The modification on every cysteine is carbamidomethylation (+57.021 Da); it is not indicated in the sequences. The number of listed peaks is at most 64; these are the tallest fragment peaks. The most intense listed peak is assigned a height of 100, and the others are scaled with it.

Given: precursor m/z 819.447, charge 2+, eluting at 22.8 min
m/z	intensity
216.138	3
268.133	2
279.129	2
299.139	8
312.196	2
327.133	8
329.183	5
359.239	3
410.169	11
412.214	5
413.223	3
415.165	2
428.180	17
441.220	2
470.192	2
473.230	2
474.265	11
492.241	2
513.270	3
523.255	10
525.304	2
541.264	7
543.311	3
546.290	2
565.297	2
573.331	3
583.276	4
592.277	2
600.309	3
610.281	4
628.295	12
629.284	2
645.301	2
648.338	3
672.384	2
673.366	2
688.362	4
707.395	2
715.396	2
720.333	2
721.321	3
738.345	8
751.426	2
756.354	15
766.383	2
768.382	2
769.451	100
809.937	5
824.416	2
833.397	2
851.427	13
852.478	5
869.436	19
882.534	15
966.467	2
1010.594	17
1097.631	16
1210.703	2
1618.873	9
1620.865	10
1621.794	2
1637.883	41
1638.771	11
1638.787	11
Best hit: YYTLSQIPVVDAIR
Confidence: near certain, 99%
PTMs: none; Molecular formula: C76H120N18O22; Calculated monoisotopic mass: 1636.8825 Da; Matched intensity: 73%; Bond coverage: 9 of 13; Protein: Transcriptional regulator, MerR family (Amuc_0888, B2UQI6); Position in protein: 45-58; Protein's organism: Akkermansia muciniphila; Observed mass: 1636.879 Da
Peak assignments: y3 at 359.239, y4 at 474.265, y5 at 573.331, y7 at 769.451, y8 at 882.534, y9 at 1010.594, y10 at 1097.631, y11 at 1210.703, b2 at 327.133, b3 at 428.180, b4 at 541.264, b5 at 628.295, b6 at 756.354, b7 at 869.436, b3-H2O at 410.169, b4-H2O at 523.255, b5-H2O at 610.281, b6-H2O at 738.345, b7-H2O at 851.427, a2 at 299.139, a4 at 513.270, parent at 1637.883, int. LSQ at 329.183

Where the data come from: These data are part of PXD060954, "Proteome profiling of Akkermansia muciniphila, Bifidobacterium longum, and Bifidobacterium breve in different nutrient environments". Taxonomy: Akkermansia muciniphila ATCC BAA-835. The sample: strain: ATCC BAA-835; treatment: monoculture; medium: BHI base medium; material: cell pellet; time: 24 h. Proteolytic enzyme: trypsin. Acquisition was done on timsTOF Pro.